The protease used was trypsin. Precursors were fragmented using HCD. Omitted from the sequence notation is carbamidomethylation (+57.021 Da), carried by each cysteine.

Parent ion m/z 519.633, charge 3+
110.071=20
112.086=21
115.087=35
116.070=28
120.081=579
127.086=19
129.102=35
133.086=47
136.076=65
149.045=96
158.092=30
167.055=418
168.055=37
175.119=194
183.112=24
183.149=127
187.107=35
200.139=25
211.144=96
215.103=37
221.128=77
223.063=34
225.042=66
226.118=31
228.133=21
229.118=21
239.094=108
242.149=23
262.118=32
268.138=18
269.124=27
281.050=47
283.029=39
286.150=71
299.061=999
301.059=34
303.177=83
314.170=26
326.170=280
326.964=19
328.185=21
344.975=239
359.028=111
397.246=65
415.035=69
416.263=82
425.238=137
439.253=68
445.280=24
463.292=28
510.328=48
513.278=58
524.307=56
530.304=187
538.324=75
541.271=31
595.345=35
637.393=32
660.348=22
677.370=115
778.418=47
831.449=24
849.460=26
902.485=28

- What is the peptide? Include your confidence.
  LPLDVVAATFNLQR, probability 0.99

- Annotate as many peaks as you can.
  immonium R-NH3 at 112.086; immonium F at 120.081; y1-NH3 at 158.092; y1 at 175.119; a2 at 183.149; b2 at 211.144; int(VAA) at 242.149; y2-NH3 at 286.150; y2 at 303.177; int(DVV) at 314.170; int(PLD) at 326.170; int(LDV) at 328.185; y3 at 416.263; y7^2 at 425.238; b4 at 439.253; a5 at 510.328; y4-NH3 at 513.278; int(PLDVV) at 524.307; y4 at 530.304; b5 at 538.324; int(PLDVVA) at 595.345; b6 at 637.393; y5-NH3 at 660.348; y5 at 677.370; y6 at 778.418; y7-H2O at 831.449; y7 at 849.460; y8-H2O at 902.485

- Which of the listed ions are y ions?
  y1, y2, y3, y4, y5, y6 and y7.